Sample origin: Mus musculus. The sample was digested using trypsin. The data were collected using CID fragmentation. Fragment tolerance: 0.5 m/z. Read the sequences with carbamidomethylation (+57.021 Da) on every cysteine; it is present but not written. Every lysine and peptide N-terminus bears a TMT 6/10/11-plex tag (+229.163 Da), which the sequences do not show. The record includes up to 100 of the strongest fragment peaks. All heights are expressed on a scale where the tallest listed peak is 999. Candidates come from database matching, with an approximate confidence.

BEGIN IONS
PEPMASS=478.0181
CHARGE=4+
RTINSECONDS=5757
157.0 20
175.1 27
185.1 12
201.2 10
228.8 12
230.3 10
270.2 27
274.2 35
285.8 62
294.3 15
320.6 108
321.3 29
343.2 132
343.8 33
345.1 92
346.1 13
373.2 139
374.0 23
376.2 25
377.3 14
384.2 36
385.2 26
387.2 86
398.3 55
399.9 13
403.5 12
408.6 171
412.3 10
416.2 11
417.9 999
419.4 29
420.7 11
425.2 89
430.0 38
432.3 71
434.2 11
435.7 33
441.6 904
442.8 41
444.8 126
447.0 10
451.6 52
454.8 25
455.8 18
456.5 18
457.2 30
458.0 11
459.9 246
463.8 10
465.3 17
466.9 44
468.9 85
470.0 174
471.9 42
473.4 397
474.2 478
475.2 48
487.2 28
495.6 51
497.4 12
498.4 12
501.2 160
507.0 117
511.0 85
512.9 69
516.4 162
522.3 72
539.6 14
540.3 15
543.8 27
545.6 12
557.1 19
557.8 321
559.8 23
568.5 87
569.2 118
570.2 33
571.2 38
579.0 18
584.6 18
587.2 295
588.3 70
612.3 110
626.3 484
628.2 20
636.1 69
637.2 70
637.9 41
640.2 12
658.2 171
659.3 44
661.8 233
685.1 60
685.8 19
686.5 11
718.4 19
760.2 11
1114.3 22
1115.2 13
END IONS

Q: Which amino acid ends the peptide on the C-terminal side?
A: R = arginine.

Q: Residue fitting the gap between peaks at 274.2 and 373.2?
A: The difference is 99.0, which corresponds to valine (V), residue mass 99.1.

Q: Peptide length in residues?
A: Its length is 14 residues.

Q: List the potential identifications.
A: {"DQYHDILHALTVVR": "very high, 99%"}

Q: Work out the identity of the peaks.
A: 175.1 -> y1; 274.2 -> y2; 345.1 -> b1; 373.2 -> y3; 374.0 -> y3+i; 387.2 -> b4²⁺; 398.3 -> y7²⁺; 417.9 -> b8³⁺; 425.2 -> y11³⁺; 441.6 -> b9³⁺; 444.8 -> b5²⁺; 454.8 -> y8²⁺; 457.2 -> y4-NH3; 458.0 -> y4-NH3+i; 473.4 -> prec-H2O⁴⁺; 474.2 -> y4; 475.2 -> y4+i; 501.2 -> b6²⁺; 511.0 -> y9²⁺; 557.8 -> b7²⁺; 568.5 -> y10²⁺; 587.2 -> y5; 588.3 -> y5+i; 626.3 -> b8²⁺; 636.1 -> b3; 658.2 -> y6; 659.3 -> y6+i; 661.8 -> b9²⁺

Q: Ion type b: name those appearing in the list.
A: b1, b3, b4, b5, b6, b7, b8 and b9.